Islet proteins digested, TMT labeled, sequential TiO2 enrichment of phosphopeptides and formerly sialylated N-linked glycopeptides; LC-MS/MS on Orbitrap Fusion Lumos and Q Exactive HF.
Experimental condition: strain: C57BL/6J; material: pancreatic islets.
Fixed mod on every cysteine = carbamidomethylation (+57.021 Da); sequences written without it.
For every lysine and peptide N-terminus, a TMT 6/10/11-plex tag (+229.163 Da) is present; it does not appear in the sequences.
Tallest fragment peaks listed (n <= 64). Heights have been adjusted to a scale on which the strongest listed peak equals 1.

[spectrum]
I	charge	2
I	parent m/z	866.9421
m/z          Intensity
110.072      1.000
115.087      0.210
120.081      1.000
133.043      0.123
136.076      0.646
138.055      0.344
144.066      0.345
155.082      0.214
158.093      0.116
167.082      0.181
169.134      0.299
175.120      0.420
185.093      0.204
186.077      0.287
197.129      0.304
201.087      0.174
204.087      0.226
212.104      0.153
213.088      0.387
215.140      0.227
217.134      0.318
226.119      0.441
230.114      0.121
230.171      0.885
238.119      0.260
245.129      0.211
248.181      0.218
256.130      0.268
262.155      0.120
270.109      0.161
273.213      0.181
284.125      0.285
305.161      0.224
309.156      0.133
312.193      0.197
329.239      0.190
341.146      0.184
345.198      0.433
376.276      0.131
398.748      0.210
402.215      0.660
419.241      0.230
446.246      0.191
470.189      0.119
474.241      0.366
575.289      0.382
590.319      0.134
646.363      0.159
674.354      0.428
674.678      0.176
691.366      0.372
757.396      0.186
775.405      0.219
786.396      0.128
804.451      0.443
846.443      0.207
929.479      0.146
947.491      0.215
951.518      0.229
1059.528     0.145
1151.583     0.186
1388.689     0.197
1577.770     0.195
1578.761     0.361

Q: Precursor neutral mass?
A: Neutral mass: 1731.870 Da; formula: (m/z − 1.00728) × 2.

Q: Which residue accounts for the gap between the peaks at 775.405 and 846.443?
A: Peak-to-peak difference 71.038; matches alanine (A), residue mass 71.037.

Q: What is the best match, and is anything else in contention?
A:
#1 N(deam)Q(deam)TVTATFGYPFR: confident

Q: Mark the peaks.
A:
- 175.12: y1
- 419.24: y3
- 786.40: y6
- 1059.53: y9
- 1388.69: y12
- 345.20: b1
- 474.24: b2
- 575.29: b3
- 674.35: b4
- 775.41: b5
- 846.44: b6
- 947.49: b7
- 1151.58: b9
- 158.09: y1-NH3
- 305.16: y2-NH3
- 402.22: y3-NH3
- 757.40: b5-H2O
- 929.48: b7-H2O
- 446.25: a2
- 646.36: a4
- 120.08: immonium F
- 136.08: immonium Y
- 230.17: cleaved tag

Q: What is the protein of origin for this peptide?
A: Synaptophysin-like protein 1 (Sypl1, O09117), residues 72 to 84.